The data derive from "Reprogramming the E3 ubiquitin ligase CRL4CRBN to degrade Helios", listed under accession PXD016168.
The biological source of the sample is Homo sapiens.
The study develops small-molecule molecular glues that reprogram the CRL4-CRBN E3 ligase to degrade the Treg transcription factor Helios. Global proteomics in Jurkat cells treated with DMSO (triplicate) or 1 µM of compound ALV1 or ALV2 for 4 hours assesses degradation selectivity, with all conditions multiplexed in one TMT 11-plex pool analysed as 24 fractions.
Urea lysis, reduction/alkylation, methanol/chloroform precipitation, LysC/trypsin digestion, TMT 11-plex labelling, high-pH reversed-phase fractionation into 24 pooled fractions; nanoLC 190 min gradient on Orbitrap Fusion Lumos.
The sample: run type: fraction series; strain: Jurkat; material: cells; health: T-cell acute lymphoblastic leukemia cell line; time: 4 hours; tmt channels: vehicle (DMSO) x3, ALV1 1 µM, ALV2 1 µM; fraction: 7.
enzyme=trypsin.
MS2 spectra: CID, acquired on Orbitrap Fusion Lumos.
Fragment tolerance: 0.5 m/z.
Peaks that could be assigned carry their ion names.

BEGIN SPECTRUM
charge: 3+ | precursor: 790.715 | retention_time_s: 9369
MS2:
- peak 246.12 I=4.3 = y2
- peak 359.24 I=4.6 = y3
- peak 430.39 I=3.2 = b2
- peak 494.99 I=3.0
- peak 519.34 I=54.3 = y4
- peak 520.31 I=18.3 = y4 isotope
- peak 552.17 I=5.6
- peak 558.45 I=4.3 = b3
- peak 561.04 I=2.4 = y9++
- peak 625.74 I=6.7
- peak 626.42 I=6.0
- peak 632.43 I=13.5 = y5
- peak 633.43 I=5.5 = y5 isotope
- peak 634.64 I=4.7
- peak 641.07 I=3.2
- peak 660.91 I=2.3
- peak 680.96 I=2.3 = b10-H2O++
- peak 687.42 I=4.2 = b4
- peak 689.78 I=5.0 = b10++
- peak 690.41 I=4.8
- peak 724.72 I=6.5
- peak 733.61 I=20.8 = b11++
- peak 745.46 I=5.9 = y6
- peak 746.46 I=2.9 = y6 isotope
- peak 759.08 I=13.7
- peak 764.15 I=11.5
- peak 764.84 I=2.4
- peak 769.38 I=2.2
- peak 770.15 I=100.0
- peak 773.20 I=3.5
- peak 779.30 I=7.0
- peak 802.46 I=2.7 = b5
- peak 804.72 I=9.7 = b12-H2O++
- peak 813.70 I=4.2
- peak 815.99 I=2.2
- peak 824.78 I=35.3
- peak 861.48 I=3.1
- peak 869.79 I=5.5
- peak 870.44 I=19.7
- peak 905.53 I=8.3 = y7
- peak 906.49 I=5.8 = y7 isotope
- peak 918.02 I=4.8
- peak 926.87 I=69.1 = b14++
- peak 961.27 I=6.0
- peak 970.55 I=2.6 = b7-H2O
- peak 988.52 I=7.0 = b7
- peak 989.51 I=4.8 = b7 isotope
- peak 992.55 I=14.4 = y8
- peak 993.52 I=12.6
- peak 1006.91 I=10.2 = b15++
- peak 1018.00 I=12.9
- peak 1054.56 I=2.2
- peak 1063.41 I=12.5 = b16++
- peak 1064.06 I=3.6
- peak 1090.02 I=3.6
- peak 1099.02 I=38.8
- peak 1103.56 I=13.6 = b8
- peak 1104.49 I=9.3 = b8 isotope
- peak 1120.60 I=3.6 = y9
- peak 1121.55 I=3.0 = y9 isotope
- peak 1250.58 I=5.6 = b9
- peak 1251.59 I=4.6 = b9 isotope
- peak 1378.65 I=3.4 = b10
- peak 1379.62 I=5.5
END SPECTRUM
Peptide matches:
* [TMT6plex]-SIQEDGEDFQSC[Carbamidomethyl]LIC[Carbamidomethyl]IAR [firm]
Molecular formula: C96[13C]4H161N26[15N]O35S2
Share of listed intensity explained: 50%
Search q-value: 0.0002
Species: Homo sapiens
Order not shown by the fragments: S1-I2, G6-E7, A17-R18